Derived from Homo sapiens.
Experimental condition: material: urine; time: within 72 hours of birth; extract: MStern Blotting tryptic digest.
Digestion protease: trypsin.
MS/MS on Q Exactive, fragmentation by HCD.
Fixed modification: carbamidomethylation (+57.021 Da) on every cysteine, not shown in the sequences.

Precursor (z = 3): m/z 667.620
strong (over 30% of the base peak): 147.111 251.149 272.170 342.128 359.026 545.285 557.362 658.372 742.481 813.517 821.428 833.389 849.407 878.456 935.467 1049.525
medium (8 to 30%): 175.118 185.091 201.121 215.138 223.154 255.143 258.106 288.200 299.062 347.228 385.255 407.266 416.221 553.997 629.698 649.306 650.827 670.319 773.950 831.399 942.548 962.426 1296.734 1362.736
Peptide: GDMM(+15.99)CVNQNGGYLCIPR, 50% or GDM(+15.99)MCVNQNGGYLCIPR, 45%
The doubt is over which residue is modified.
Protein match: Fibulin-5 (FBLN5, Q9UBX5)
Position in protein: 55-71
What each peak is (best match):
y(1)	175.118
y(2)-NH3	255.143
y(2)	272.170
y(3)	385.255
y(4)	545.285
y(5)	658.372
y(6)	821.428
y(7)	878.456
y(8)	935.467
y(9)	1049.525